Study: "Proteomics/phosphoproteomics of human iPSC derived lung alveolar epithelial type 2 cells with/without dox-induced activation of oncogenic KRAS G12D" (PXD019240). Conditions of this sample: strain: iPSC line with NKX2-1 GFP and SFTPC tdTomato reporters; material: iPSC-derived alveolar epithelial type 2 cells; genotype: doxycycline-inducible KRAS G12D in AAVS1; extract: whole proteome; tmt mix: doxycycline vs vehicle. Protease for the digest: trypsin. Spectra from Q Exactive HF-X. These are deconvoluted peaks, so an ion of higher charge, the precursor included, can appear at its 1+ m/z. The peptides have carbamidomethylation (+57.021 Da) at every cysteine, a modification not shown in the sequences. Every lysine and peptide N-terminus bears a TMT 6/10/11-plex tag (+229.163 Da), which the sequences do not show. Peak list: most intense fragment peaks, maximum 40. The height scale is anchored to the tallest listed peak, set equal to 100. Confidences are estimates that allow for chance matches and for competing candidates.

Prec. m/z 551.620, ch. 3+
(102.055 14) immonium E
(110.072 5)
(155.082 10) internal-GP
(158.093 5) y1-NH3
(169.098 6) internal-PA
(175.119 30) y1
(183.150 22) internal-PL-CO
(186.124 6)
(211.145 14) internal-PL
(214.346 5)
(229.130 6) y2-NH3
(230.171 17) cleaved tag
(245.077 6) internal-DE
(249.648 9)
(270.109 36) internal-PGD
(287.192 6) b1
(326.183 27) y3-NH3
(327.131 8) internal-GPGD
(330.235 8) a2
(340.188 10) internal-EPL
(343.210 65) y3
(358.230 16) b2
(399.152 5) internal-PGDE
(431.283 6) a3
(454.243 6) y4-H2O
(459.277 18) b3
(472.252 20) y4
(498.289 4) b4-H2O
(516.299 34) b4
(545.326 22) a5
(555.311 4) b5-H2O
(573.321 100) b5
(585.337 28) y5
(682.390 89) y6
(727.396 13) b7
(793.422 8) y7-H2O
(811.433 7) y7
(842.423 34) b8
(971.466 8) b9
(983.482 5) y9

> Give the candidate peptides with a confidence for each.
GATGGPGDEPLEPAR
Certainty: secure

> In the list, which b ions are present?
b1, b2, b3, b4, b5, b7, b8 and b9.